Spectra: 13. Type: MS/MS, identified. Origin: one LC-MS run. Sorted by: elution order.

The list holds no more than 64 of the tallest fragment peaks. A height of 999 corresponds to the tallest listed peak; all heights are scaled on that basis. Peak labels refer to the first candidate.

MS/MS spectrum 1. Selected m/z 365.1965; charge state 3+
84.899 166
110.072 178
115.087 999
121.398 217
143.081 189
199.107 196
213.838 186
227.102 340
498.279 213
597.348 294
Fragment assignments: 110.07 = Imm-H; 115.09 = a2; 143.08 = b2; 199.11 = int. PE-CO; 227.10 = int. PE; 498.28 = y4; 597.35 = y5
Proposed peptide: AAGAPEVHVSR, strong, 90%
Calculated mass: 1092.5676 Da; Cleavages seen: 3 of 10

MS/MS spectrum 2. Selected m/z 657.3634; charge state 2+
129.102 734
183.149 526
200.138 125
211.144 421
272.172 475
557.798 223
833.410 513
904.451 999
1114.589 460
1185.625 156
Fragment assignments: 183.15 = int. PL-CO; 200.14 = b2; 211.14 = int. PL; 557.80 = y11++; 833.41 = y8; 904.45 = y9; 1114.59 = y11; 1185.63 = y12
Proposed peptide: KAPLAGNTIGTDR, strong, 90%
Calculated mass: 1312.7099 Da; Cleavages seen: 4 of 12

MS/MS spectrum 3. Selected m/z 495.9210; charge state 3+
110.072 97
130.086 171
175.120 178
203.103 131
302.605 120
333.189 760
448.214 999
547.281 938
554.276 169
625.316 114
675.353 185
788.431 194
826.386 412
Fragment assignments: 110.07 = Imm-H; 175.12 = y1; 333.19 = y3; 448.21 = y4; 547.28 = y5; 554.28 = b5; 625.32 = b6; 826.39 = b8
Proposed peptide: M[+15.9949]GHLVASNIVDASR, very strong, 98%
Calculated mass: 1484.7406 Da; Cleavages seen: 7 of 13

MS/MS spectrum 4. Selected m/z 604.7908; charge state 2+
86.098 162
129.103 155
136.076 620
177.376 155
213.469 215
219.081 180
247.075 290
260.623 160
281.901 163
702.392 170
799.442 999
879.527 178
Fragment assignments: 86.10 = Imm-L/I; 136.08 = Imm-Y; 219.08 = a2; 247.08 = b2; 702.39 = y7; 799.44 = y8
Proposed peptide: MDYPSNLAAAR, strong, 90%
Calculated mass: 1207.5656 Da; Cleavages seen: 3 of 10

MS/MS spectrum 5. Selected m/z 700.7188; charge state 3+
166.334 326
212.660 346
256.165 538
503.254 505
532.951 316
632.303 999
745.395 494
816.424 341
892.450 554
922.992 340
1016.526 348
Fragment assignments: 256.17 = b3; 503.25 = y5; 632.30 = y6; 745.40 = y7; 922.99 = y18++; 1016.53 = y10
Proposed peptide: AAILTAEGTKQSAILEAEGAR, strong, 90%
Calculated mass: 2099.1222 Da; Cleavages seen: 5 of 20

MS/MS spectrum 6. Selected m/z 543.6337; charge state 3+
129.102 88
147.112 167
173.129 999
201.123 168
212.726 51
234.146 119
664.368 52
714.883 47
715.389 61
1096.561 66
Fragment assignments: 129.10 = y1-H2O; 147.11 = y1; 173.13 = a2; 201.12 = b2; 234.15 = y2; 664.37 = y12++; 714.88 = y13++; 715.39 = y13++ isotope
Proposed peptide: SITGPDIVRLDEVSK, strong, 90%
Calculated mass: 1627.8781 Da; Cleavages seen: 4 of 14

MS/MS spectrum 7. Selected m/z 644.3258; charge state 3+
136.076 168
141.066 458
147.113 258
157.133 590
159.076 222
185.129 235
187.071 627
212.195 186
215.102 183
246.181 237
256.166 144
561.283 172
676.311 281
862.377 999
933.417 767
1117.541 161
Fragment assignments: 147.11 = y1; 157.13 = int. AL-CO; 159.08 = a2; 185.13 = int. AL; 187.07 = b2; 215.10 = int. DV; 246.18 = y2; 256.17 = int. ALA; 561.28 = y5; 676.31 = y6; 862.38 = y8; 933.42 = y9; 1117.54 = y11
Proposed peptide: ADVDALKTALAGEDDEAVK, strong, 90%
Calculated mass: 1929.9531 Da; Cleavages seen: 8 of 18

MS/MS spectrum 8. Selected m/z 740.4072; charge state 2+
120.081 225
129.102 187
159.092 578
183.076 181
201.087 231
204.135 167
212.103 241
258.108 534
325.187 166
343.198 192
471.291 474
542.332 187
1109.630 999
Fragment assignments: 129.10 = y1-H2O; 183.08 = b2-H2O; 201.09 = b2; 204.14 = y2; 258.11 = b3; 325.19 = int. PVAG; 471.29 = y5; 542.33 = y6; 1109.63 = y11
Proposed peptide: EAGLPEIEVAPVAGK, strong, 90%
Calculated mass: 1478.7981 Da; Cleavages seen: 6 of 14

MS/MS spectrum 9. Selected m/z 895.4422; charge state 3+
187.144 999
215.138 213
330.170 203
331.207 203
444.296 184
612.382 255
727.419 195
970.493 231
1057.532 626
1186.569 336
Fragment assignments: 187.14 = a2; 215.14 = b2; 330.17 = b3; 331.21 = y3; 444.30 = y4; 612.38 = y6; 970.49 = y9; 1057.53 = y10; 1186.57 = y11
Proposed peptide: TLDAGSDKPLPFANAESEDNPALGVR, strong, 90%
Calculated mass: 2683.3089 Da; Cleavages seen: 8 of 25

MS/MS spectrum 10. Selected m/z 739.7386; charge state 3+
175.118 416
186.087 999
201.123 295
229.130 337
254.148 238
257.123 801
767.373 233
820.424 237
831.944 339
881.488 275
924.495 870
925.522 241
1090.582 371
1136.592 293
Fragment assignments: 175.12 = y1; 186.09 = b3; 201.12 = int. LS; 229.13 = a4; 257.12 = b4; 767.37 = y7; 924.50 = y18++; 1090.58 = y10
Proposed peptide: GGAALSVASVTGRPIIFASTGER, strong, 90%
Calculated mass: 2216.1913 Da; Cleavages seen: 6 of 22

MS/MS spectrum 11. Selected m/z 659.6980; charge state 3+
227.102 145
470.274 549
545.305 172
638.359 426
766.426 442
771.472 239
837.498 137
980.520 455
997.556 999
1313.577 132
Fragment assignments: 227.10 = int. EP; 470.27 = b4; 545.31 = y4; 638.36 = b6; 766.43 = b7; 771.47 = y6; 980.52 = b9; 997.56 = y8
Proposed peptide: RLAEPAQVDPELLEQLR, strong, 90%
Calculated mass: 1976.0691 Da; Cleavages seen: 6 of 16

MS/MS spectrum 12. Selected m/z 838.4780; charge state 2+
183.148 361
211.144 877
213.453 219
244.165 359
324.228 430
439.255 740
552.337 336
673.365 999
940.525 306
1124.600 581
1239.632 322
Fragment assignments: 183.15 = a2; 211.14 = b2; 244.17 = y2; 324.23 = b3; 439.26 = int. PLLD; 552.34 = b5; 673.37 = y7; 940.53 = y10; 1124.60 = y12; 1239.63 = y13
Proposed peptide: IPLLDPSPAVPGGFAPK, strong, 90%
Calculated mass: 1674.9345 Da; Cleavages seen: 7 of 16

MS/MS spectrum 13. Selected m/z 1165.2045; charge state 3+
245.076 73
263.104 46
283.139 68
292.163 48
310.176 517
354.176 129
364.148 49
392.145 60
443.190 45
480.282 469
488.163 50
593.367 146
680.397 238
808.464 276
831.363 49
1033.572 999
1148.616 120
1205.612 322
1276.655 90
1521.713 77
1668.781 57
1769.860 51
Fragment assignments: 245.08 = int. DE; 263.10 = int. FD; 283.14 = int. PQG; 310.18 = y2; 354.18 = int. PQGA; 364.15 = int. TFD; 392.15 = int. FDE; 480.28 = y4; 593.37 = y5; 680.40 = y6; 808.46 = y8; 1033.57 = y10; 1205.61 = y12; 1276.66 = y13
Proposed peptide: IINDGGVADYDGYSGDITFDEAGDPQGASIGIYK, strong, 90%
Calculated mass: 3492.5845 Da; Cleavages seen: 8 of 33

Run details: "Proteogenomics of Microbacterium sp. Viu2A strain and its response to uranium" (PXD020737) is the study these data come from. The analysed material came from Microbacterium sp. Recorded for this sample: strain: Viu2A. Peptides were produced with trypsin as the protease. Spectra from Q Exactive HF.